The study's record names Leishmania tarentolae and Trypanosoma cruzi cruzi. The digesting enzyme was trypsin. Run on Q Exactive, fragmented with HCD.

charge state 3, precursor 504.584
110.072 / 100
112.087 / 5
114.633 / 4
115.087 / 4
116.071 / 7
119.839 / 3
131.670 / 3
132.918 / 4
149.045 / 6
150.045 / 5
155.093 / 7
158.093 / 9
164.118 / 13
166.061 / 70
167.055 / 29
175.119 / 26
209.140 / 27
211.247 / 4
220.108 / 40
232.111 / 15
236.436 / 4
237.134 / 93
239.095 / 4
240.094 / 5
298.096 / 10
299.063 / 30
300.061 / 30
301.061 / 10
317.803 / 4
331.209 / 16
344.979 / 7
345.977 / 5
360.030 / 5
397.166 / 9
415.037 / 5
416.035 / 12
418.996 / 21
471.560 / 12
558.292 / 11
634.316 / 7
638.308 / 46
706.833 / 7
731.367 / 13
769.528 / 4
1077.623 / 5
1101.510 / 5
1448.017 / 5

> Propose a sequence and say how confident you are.
VHC(+57.02)VERPSSEGVR [99%]

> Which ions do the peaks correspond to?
{"imm. H": 110.072, "imm. R-NH3": 112.087, "y1-NH3": 158.093, "y1": 175.119, "a2": 209.140, "b2": 237.134, "int HC(+57.02)": 298.096, "y3": 331.209, "b3": 397.166, "y12^3": 471.560, "y10^2": 558.292, "y6": 634.316, "y11^2": 638.308, "y12^2": 706.833, "y7": 731.367}